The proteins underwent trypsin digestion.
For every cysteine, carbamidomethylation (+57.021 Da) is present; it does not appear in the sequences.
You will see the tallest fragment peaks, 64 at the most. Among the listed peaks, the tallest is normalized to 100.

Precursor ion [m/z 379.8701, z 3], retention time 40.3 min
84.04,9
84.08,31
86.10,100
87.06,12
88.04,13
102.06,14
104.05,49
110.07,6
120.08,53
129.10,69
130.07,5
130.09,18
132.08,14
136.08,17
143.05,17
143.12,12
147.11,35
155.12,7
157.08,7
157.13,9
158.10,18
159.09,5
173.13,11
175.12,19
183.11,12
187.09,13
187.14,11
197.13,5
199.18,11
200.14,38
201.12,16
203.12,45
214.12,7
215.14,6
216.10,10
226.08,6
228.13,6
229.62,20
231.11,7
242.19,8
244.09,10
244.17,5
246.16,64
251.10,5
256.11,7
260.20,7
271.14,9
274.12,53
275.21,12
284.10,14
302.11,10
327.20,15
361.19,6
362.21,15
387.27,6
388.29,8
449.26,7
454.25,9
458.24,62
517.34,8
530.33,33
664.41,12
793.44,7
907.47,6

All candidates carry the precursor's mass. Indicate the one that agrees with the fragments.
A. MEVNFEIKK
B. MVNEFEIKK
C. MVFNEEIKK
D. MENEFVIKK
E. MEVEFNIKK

MVNEFEIKK, choice B. Per candidate, the matched b and y ions number 5 for A, 9 for B, 7 for C, 3 for D and 3 for E.

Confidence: almost certain
Assignments:
Imm-L/I	86.10
y1-H2O	129.10
Imm-F	120.08
Imm-M	104.05
a2	203.12
y1	147.11
Imm-K-NH3	84.08
y1-NH3	130.09
Imm-E	102.06
Imm-N	87.06
y5	664.41
y2	275.21
Imm-E-H2O	84.04
y7²⁺	454.25
y3	388.29
y4	517.34
b2	231.11
y6	793.44
y7	907.47